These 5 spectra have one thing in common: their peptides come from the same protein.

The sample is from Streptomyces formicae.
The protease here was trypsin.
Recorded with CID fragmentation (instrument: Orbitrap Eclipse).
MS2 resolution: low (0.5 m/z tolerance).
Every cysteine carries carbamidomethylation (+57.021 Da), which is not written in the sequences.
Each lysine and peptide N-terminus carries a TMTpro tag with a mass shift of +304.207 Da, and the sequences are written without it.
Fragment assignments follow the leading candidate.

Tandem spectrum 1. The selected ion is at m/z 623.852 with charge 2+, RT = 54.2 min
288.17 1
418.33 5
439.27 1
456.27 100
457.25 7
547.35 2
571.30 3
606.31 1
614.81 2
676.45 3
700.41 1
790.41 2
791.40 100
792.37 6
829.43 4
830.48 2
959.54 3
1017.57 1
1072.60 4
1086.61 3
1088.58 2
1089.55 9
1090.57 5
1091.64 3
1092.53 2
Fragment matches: y2 +LR = 288.17 | y4 +PA = 456.27 | y5 +D = 571.30 | y7 +EE = 829.43 | b1 +I = 418.33 | b2 +E = 547.35 | b3 +E = 676.45 | b4 +D = 791.40 | b6 +PA = 959.54 | b7 +L = 1072.60 | y4-NH3 = 439.27 | precursor-H2O 2+ = 614.81 | y4 isotope = 457.25 | b4 isotope = 792.37 | y7 isotope = 830.48
Top candidate: IEEDPALR (high, 99%)

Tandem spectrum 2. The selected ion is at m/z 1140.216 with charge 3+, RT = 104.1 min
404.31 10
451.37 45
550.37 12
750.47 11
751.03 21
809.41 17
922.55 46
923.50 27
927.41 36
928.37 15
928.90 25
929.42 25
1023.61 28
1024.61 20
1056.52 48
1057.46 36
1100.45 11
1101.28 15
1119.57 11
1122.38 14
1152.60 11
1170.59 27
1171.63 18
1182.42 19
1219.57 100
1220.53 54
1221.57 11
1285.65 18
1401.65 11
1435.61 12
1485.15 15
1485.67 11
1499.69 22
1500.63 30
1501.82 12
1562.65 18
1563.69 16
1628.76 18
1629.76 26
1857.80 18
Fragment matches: y1 +K = 451.37 | y2 +V = 550.37 | y5 +DDM[Oxidation] = 927.41 | y6 +E = 1056.52 | y7 +Y = 1219.57 | y10 +DDI = 1562.65 | b1 +V = 404.31 | b4 +FEE = 809.41 | b5 +L = 922.55 | b6 +T = 1023.61 | b7 +F = 1170.59 | b8 +D = 1285.65 | b10 2+ +DV = 750.47 | b11 +E = 1628.76 | b13 2+ +DI = 929.42 | b16 2+ +DDI = 1100.45 | b17 2+ +Y = 1182.42 | b21 2+ = 1435.61 | b22 2+ +V = 1485.15 | b7-H2O = 1152.60 | b5 isotope = 923.50 | y5 isotope = 928.37 | b6 isotope = 1024.61 | y6 isotope = 1057.46 | b7 isotope = 1171.63 | y7 isotope = 1220.53 | y10 isotope = 1563.69
Top candidate: VFEELTFDDVEDIDDIYEDDM[Oxidation]VK (high, 99%)

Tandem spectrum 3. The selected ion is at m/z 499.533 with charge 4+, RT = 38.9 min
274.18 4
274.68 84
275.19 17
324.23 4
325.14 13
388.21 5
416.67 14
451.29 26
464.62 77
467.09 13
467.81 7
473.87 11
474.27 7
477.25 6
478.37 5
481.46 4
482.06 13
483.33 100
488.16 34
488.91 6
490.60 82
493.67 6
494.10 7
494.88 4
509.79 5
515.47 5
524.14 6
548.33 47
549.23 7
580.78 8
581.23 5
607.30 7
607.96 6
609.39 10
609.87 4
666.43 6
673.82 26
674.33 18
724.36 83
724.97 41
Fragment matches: y1 +K = 451.29 | y2 +P = 548.33 | y2 2+ = 274.68 | y3 2+ +T = 325.14 | b9 2+ = 580.78 | b10 2+ +G = 609.39 | b11 2+ +E = 673.82 | b12 2+ +T = 724.36 | y2 isotope = 549.23
Top candidate: SVRPGGQSSGETPK (high, 99%)

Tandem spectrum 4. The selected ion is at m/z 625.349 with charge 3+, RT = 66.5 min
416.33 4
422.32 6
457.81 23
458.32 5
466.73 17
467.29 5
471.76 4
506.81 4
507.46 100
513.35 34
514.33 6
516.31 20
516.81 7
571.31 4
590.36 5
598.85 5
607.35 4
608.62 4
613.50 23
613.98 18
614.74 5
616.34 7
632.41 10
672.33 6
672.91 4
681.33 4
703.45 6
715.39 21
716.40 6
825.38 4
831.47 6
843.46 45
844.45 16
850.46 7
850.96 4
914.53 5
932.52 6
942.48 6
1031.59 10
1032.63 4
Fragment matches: y3 +QLR = 416.33 | y4 +P = 513.35 | y6 +SD = 715.39 | y7 +Q = 843.46 | y7 2+ = 422.32 | y8 +V = 942.48 | y8 2+ = 471.76 | b3 +DLV = 632.41 | b4 +A = 703.45 | b5 +Q = 831.47 | b6 +T = 932.52 | b6 2+ = 466.73 | b7 +V = 1031.59 | b7 2+ = 516.31 | b10 2+ +QSD = 681.33 | b13 2+ +PQL = 850.46 | b6-H2O = 914.53 | b7-H2O 2+ = 507.46 | b8-H2O 2+ = 571.31 | b10-H2O 2+ = 672.33 | y4 isotope = 514.33 | y6 isotope = 716.40 | y7 isotope = 844.45 | b7 isotope = 1032.63
Top candidate: DLVAQTVQSDPQLR (high, 99%)

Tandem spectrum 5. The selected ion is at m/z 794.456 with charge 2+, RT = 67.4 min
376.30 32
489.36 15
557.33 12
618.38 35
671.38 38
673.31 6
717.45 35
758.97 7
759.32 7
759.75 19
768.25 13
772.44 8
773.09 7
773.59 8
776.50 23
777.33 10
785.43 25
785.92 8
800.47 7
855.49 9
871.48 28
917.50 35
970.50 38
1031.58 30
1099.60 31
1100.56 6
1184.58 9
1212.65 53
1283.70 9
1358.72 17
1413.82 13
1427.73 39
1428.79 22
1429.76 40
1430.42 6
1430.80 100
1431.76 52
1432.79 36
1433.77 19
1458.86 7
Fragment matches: y5 = 557.33 | y6 +N = 671.38 | y7 +E = 800.47 | y8 +A = 871.48 | y9 +V = 970.50 | y10 +E = 1099.60 | y11 +L = 1212.65 | b1 +A = 376.30 | b2 +L = 489.36 | b3 +E = 618.38 | b4 +V = 717.45 | b6 +AE = 917.50 | b7 +N = 1031.58 | b11 = 1413.82 | b10-NH3 = 1283.70 | precursor-H2O 2+ = 785.43 | y10 isotope = 1100.56
Top candidate: ALEVAENPTALR (high, 99%)

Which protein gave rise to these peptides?
Uncharacterized protein (KY5_7844c, A0A291QMT0).

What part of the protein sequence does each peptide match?
SVRPGGQSSGETPK (61-74), ALEVAENPTALR (159-170), IEEDPALR (191-198), DLVAQTVQSDPQLR (284-297), VFEELTFDDVEDIDDIYEDDMVK (315-337).

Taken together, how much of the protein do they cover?
Out of 365 residues, 71; that is 19%.